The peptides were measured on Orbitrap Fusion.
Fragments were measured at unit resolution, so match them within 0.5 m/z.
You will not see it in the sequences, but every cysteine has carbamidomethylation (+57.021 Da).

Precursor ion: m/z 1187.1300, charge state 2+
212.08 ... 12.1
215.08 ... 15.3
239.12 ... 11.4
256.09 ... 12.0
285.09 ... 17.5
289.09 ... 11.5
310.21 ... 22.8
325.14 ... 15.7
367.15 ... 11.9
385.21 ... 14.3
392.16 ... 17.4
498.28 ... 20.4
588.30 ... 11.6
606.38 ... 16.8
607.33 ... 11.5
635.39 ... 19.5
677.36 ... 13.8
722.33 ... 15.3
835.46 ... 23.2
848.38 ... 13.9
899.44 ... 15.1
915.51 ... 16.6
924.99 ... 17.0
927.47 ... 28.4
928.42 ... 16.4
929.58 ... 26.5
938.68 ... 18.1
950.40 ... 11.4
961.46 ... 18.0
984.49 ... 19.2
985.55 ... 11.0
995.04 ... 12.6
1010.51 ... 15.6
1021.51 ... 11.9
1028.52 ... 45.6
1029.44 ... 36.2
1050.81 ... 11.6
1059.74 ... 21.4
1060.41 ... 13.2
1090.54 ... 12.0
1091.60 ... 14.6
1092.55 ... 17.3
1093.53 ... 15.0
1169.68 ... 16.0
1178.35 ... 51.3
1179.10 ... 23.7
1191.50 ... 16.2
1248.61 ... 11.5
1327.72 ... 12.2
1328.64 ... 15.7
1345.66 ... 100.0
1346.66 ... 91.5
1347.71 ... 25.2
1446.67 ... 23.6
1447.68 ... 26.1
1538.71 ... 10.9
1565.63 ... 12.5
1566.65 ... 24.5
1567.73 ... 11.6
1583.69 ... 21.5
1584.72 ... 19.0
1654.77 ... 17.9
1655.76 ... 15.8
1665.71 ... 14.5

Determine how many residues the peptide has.
22 residues.

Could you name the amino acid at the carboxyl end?
That is lysine (K).

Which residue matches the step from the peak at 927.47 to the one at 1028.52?
It works out to 101.05, which fits threonine (T) (residue mass 101.05).

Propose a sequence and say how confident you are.
LTLYDIAHTPGVAADLSHIETK[Label:13C(6)15N(2)], probability 99%

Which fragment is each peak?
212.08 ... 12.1 [?]
215.08 ... 15.3 [b2]
239.12 ... 11.4 [y2-17]
256.09 ... 12.0 [y2]
285.09 ... 17.5 [?]
289.09 ... 11.5 [?]
310.21 ... 22.8 [b3-18]
325.14 ... 15.7 [?]
367.15 ... 11.9 [y3-18]
385.21 ... 14.3 [y3]
392.16 ... 17.4 [?]
498.28 ... 20.4 [y4]
588.30 ... 11.6 [b5-18]
606.38 ... 16.8 [b5]
607.33 ... 11.5 [?]
635.39 ... 19.5 [y5]
677.36 ... 13.8 [?]
722.33 ... 15.3 [y6]
835.46 ... 23.2 [y7]
848.38 ... 13.9 [?]
899.44 ... 15.1 [a8]
915.51 ... 16.6 [?]
924.99 ... 17.0 [?]
927.47 ... 28.4 [b8]
928.42 ... 16.4 [b8 13C]
929.58 ... 26.5 [?]
938.68 ... 18.1 [b18^2+]
950.40 ... 11.4 [y8]
961.46 ... 18.0 [?]
984.49 ... 19.2 [?]
985.55 ... 11.0 [?]
995.04 ... 12.6 [b19^2+]
1010.51 ... 15.6 [b9-18]
1021.51 ... 11.9 [y9]
1028.52 ... 45.6 [b9]
1029.44 ... 36.2 [b9 13C]
1050.81 ... 11.6 [?]
1059.74 ... 21.4 [b20^2+]
1060.41 ... 13.2 [?]
1090.54 ... 12.0 [?]
1091.60 ... 14.6 [?]
1092.55 ... 17.3 [y10]
1093.53 ... 15.0 [y10 13C]
1169.68 ... 16.0 [?]
1178.35 ... 51.3 [parent-18^2+]
1179.10 ... 23.7 [?]
1191.50 ... 16.2 [y11]
1248.61 ... 11.5 [y12]
1327.72 ... 12.2 [y13-18]
1328.64 ... 15.7 [y13-17]
1345.66 ... 100.0 [y13]
1346.66 ... 91.5 [y13 13C]
1347.71 ... 25.2 [?]
1446.67 ... 23.6 [y14]
1447.68 ... 26.1 [y14 13C]
1538.71 ... 10.9 [b15]
1565.63 ... 12.5 [?]
1566.65 ... 24.5 [?]
1567.73 ... 11.6 [?]
1583.69 ... 21.5 [y15]
1584.72 ... 19.0 [y15 13C]
1654.77 ... 17.9 [y16]
1655.76 ... 15.8 [y16 13C]
1665.71 ... 14.5 [?]

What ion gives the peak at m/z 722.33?
The peak at m/z 722.33 is assigned to y6, which represents the last 6 residues (SHIETK), charge 1+.

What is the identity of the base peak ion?
The identity of the m/z 1345.66 peak is y13: the last 13 residues (PGVAADLSHIETK), charge 1+.